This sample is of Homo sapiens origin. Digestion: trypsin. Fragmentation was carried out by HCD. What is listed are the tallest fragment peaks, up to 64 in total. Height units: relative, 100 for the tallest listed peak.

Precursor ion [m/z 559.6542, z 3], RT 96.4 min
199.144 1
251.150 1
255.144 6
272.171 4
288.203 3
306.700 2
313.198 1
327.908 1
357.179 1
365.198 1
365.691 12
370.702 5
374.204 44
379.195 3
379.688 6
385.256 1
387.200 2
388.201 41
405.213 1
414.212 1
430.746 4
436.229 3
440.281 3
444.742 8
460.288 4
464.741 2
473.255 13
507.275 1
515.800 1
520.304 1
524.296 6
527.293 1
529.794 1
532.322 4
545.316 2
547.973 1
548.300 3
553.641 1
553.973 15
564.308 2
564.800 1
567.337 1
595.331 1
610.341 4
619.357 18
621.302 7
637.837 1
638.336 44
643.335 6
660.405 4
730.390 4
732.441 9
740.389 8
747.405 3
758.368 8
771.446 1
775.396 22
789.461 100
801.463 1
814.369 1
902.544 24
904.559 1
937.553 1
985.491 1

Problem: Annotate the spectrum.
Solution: 272.171: y2+, 385.256: y3+, 532.322: y4+, 619.357: y5+, 732.441: y6+, 789.461: y7+, 902.544: y8+, 520.304: y9++, 313.198: b2+, 524.296: b4+, 638.336: b5+, 775.396: b6+, 388.201: b6++, 444.742: b7++, 473.255: b8++, 529.794: b9++, 255.144: y2-NH3+, 771.446: y7-H2O+, 621.302: b5-NH3+, 758.368: b6-NH3+, 379.195: b6-H2O++, 379.688: b6-NH3++, 436.229: b7-NH3++, 464.741: b8-NH3++, 564.308: b10-H2O++, 564.800: b10-NH3++, 637.837: b11-H2O++, 610.341: a5+, 747.405: a6+, 553.641: precursor-H2O+++, 553.973: precursor-NH3+++, 251.150: internal HI, 405.213: internal GISF

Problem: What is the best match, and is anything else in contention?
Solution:
1. (+43.01)-RLPNNHIGISFIPR, 99%

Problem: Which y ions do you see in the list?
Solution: y2, y3, y4, y5, y6, y7, y8 and y9.

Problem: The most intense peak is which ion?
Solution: Peak at m/z 789.461, assigned y7+: the last 7 residues (GISFIPR), charge 1+.

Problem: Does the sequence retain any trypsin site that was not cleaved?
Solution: Yes, 1; the enzyme did not cut after R1.

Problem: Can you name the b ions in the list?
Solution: b2, b4, b5, b6, b7, b8 and b9.